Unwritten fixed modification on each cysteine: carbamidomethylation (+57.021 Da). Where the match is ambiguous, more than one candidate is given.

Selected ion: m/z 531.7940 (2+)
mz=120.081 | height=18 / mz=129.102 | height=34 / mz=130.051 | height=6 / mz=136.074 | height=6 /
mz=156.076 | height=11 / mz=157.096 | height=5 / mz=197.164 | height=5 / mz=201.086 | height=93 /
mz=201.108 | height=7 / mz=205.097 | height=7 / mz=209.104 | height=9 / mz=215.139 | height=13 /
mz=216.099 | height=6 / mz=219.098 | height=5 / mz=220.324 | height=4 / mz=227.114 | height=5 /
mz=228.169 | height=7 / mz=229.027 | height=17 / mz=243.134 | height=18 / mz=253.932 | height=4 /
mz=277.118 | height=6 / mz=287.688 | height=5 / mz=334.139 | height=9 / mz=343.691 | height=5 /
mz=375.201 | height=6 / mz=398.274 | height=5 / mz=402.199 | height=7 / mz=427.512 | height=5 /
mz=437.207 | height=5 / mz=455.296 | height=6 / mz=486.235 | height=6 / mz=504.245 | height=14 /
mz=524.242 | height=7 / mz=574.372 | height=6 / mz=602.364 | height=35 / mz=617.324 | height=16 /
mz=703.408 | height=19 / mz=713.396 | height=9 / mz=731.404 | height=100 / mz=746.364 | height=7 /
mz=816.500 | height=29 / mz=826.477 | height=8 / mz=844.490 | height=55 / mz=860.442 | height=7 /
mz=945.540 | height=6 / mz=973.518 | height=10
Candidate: KVGLGFELEA
Reliability: high, 99%
Molecular formula: C49H79N11O15
Error: -2.1 ppm
Bond coverage: 6 of 9
Protein match: Non-selective voltage-gated ion channel VDAC3 (VDAC3, Q9Y277)
Precursor neutral mass: 1061.573 Da
Annotation: 120.081 Imm-F, 129.102 int VG-CO, 157.096 int VG, 201.086 y2-H2O, 205.097 int GF, 215.139 int EL-CO, 219.098 y2, 228.169 b2, 243.134 int EL, 277.118 int FE, 334.139 int GFE, 375.201 int GLGF, 398.274 b4, 455.296 b5, 574.372 a6, 602.364 b6, 703.408 a7, 713.396 b7-H2O, 731.404 b7, 826.477 b8-H2O, 844.490 b8

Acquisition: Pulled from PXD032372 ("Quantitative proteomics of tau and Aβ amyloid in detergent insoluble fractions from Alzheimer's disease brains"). The sample was prepared from Homo sapiens. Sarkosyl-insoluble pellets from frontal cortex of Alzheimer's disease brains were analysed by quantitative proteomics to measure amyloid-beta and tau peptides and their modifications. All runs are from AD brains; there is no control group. Sample conditions: material: frontal cortex; clinical group: Alzheimer's disease. Cleavage enzyme: Lys-N. The instrument in this experiment was Orbitrap Eclipse; ions were fragmented by HCD.